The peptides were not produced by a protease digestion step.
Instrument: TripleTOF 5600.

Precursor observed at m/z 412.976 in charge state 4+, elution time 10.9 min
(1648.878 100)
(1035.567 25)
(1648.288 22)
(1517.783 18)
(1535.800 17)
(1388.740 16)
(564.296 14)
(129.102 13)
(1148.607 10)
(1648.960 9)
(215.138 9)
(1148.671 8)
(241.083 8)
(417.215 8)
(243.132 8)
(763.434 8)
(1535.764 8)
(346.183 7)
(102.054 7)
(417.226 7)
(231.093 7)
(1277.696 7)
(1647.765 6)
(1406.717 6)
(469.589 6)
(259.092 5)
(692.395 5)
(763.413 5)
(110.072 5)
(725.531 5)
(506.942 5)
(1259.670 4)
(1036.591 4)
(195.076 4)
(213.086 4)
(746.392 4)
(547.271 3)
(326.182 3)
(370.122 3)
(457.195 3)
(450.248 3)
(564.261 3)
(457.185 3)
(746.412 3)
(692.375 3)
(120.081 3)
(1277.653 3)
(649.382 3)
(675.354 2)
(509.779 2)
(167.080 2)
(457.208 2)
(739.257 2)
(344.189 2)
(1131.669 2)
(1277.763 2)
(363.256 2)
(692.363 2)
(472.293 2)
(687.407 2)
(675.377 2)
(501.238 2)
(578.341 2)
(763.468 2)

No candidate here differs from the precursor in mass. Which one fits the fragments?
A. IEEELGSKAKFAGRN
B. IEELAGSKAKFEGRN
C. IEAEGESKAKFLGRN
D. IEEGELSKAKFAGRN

Select A (IEEELGSKAKFAGRN). Matched b and y ions by option: 13 for A, 9 for B, 5 for C and 10 for D.

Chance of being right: 99%
Fragment annotation: immonium E = 102.05, immonium F = 120.08, a2 = 215.14, b2 = 243.13, a3 = 344.19, y3 = 346.18, y4 = 417.22, y13³⁺ = 469.59, b4 = 501.24, y10-NH3²⁺ = 509.78, y5-NH3 = 547.27, y5 = 564.30, y6-NH3 = 675.35, y6 = 692.38, y7-NH3 = 746.39, y7 = 763.41, y10 = 1035.57, y11-NH3 = 1131.67, y11 = 1148.67, y12-H2O = 1259.67, y12 = 1277.70, y13-H2O = 1388.74, y13 = 1406.72, y14-H2O = 1517.78, y14 = 1535.76, precursor = 1648.88